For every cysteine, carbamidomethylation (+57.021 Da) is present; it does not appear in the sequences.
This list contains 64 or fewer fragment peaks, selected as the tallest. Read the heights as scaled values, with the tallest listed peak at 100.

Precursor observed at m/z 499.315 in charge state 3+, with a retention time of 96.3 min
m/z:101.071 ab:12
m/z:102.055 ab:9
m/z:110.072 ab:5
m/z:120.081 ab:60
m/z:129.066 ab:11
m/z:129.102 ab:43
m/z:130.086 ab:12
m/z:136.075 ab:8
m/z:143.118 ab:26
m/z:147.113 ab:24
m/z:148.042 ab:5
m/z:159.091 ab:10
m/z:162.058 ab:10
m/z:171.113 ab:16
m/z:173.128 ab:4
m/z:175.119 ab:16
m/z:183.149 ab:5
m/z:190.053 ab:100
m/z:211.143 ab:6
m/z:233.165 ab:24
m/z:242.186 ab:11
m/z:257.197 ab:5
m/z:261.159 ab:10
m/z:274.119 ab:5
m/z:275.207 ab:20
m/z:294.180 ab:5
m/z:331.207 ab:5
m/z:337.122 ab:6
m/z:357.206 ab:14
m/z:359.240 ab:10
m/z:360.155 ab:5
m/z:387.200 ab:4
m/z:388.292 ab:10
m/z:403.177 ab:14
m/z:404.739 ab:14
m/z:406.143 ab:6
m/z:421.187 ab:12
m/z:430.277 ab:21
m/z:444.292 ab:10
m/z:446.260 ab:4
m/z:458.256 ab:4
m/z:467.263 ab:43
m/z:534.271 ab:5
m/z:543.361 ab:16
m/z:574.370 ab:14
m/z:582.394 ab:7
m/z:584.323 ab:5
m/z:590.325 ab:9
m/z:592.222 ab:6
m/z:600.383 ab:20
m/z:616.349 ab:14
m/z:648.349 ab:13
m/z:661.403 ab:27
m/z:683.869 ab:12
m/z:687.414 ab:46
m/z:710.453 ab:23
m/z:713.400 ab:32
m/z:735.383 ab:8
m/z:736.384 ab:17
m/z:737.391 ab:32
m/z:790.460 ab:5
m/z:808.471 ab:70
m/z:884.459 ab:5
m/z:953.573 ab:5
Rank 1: KVAIIGAGVSGLAAIR
Confidence in the match: 0.99
PTMs: none
Elemental formula: C67H122N20O18
Protein match: Flavin-containing monooxygenase 3 (Fmo3, P97501)
Residues: 4-19
Observed mass: 1494.923 Da
Fragment annotation: 175.119 y1+, 211.143 b2-NH3+, 359.240 y3+, 430.277 y4+, 543.361 y5+, 582.394 b6+, 600.383 y6+, 687.414 y7+, 710.453 b8+, 953.573 b11+

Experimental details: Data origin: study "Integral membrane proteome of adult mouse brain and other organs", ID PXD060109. The biological source of the sample is Mus musculus. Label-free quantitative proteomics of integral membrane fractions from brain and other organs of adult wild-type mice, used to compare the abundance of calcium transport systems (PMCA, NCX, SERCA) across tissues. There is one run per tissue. Experimental condition: genotype: wild type; material: lung; extract: integral membrane fraction (carbonate-extracted); time: adult. enzyme=trypsin.